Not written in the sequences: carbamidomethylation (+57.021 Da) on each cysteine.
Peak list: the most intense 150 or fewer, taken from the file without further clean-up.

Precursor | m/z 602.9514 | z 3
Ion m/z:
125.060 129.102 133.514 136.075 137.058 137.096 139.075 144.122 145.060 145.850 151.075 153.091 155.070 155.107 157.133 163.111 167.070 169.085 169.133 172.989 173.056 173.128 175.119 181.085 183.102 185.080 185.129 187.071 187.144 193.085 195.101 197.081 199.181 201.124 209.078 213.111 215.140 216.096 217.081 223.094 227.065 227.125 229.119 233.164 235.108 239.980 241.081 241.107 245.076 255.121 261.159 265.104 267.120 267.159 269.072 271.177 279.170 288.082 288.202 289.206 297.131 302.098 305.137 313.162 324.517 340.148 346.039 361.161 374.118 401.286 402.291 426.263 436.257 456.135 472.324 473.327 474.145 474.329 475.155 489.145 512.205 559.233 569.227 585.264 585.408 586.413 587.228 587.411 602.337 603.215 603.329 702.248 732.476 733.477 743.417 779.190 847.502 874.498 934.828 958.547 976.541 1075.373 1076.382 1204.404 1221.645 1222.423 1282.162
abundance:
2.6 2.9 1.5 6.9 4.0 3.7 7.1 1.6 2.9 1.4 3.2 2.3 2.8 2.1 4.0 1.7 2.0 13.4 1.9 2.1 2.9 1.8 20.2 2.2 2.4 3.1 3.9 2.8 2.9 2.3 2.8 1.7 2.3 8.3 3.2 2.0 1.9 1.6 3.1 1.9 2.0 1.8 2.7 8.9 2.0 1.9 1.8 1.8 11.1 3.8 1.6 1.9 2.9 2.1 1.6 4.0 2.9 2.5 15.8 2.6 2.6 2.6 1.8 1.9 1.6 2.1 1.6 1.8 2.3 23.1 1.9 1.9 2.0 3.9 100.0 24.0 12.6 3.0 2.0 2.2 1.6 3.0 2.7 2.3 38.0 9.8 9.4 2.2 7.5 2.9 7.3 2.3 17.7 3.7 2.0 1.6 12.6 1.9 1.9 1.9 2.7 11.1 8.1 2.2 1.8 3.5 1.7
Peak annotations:
| m/z | ion |
|---|---|
| 175.12 | y1 +R |
| 288.20 | y2 +L |
| 401.29 | y3 +I |
| 472.32 | y4 +A |
| 585.41 | y5 +I |
| 732.48 | y6 +F |
| 847.50 | y7 +D |
| 976.54 | y8 +E |
| 173.06 | b2 +DG |
| 288.08 | b3 +D |
| 474.15 | b5 +GE |
| 587.23 | b6 +I |
| 702.25 | b7 +D |
| 1075.37 | b10 +EED |
| 1222.42 | b11 +F |
| 271.18 | y2-NH3 |
| 456.14 | b5-H2O |
| 569.23 | b6-H2O |
| 145.06 | a2 |
| 559.23 | a6 |
| 157.13 | internal IA-CO |
| 185.13 | internal IA |
| 187.07 | internal GE |
| 201.12 | internal ID-CO |
| 217.08 | internal DE-CO |
| 227.07 | internal DE-H2O |
| 229.12 | internal ID |
| 233.16 | internal FI-CO |
| 245.08 | internal DE |
| 261.16 | internal FI |
| 302.10 | internal DGE |
| 374.12 | internal DEE |
| 489.15 | internal DEED |
| 289.21 | y2 isotope |
| 402.29 | y3 isotope |
| 473.33 | y4 isotope |
| 474.33 | y4 2nd isotope |
| 586.41 | y5 isotope |
| 587.41 | y5 2nd isotope |
| 733.48 | y6 isotope |
| 1076.38 | b10 isotope |
ID: DGDGEIDEEDFIAILR
Probability correct: 0.99
Chemical formula: C77H119N19O31
Theoretical neutral mass: 1805.8319 Da
Mass error: +0.2 ppm
Intensity explained: 70%
Cleavages seen: 13 of 15
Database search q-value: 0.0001
Source protein: Caltractin (CAL, Q24956)
Location: 155-170
Protein's organism: Giardia intestinalis
Precursor neutral mass: 1805.832 Da

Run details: The sample under study is from Giardia lamblia ATCC 50803. Experimental condition: material: trophozoite cells; medium: TYI-S-33; strain: WB-C6; genotype: parental, metronidazole sensitive. Proteins were proteolysed with trypsin. Instrument: Q Exactive Plus (fragmentation by HCD).